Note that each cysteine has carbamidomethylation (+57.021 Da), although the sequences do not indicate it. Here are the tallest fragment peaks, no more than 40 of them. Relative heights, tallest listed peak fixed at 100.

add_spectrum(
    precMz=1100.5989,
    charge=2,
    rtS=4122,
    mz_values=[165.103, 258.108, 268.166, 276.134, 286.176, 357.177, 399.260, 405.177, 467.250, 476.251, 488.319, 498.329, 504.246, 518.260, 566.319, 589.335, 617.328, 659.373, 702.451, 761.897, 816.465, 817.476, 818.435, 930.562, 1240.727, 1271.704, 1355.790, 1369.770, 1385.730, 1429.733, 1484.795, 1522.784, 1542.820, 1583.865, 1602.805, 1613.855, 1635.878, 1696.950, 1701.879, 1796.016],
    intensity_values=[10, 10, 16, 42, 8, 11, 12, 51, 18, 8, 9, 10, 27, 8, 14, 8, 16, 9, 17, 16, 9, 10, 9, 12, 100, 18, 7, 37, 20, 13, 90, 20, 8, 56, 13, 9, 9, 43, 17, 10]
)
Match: FQEVLVDEPNVLDTISILR
Conf.: 0.99
Monoisotopic mass: 2199.1787 Da
Mass error: +2.1 ppm
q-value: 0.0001
Protein: Chaperone protein ClpB 2 (clpB2, P74361)
Precursor neutral mass: 2199.183 Da
Fragment ions:
258.108,QE internal
276.134,b2
357.177,QEV internal
405.177,b3
476.251,a4
488.319,y4
504.246,b4
589.335,a5
617.328,b5
702.451,y6
817.476,y7
930.562,y8
1240.727,y11
1369.770,y12
1484.795,y13
1583.865,y14
1696.950,y15
1796.016,y16

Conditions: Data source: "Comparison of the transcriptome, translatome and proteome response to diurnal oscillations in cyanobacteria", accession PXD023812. The sample under study is from Synechocystis sp. PCC 6803 substr. GT-I. Sample details: strain: PCC 6803 substrain GT-I; material: cells; medium: BG-11; setting: turbidostat photobioreactor, artificial day-night light regime, 7% CO2. Digestion was done with trypsin. Recorded with HCD fragmentation (instrument: Q Exactive HF).